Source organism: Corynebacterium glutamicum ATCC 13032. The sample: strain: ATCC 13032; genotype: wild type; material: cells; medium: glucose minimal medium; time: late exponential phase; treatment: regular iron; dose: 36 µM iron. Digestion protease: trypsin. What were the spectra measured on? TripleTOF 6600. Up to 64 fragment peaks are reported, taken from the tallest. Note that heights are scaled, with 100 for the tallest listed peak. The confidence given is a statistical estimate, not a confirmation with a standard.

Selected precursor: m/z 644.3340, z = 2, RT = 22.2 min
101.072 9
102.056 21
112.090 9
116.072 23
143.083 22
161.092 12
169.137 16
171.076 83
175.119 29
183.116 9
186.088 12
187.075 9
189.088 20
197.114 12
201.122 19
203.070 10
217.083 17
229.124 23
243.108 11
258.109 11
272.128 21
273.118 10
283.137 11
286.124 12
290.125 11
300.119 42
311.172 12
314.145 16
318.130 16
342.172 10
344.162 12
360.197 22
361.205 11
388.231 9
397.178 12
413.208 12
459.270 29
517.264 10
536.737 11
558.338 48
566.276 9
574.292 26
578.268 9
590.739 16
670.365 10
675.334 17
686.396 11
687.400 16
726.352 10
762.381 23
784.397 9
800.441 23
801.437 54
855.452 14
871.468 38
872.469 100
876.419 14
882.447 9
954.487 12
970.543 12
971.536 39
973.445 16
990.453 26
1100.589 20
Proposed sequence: STEVANQVVANR
Confidence in the match: 0.99
Not ruled out: none
Chemical formula: C52H90N18O20; Calculated monoisotopic mass: 1286.6579 Da; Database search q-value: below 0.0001; Source protein: Ribose-phosphate pyrophosphokinase (prs, Q8NRU9); Protein positions: 205-216; Species: Corynebacterium glutamicum; Order not fixed by the main ion series: S1-T2, A10-N11
Fragment annotation:
ion	m/z
immonium Q	101.072
immonium E	102.056
a2	161.092
b2-H2O	171.076
y1	175.119
b2	189.088
b3-H2O	300.119
ANQ internal	314.145
b3	318.130
y3	360.197
y4	459.270
y5	558.338
y6	686.396
y7	800.441
y8	871.468
y9	970.543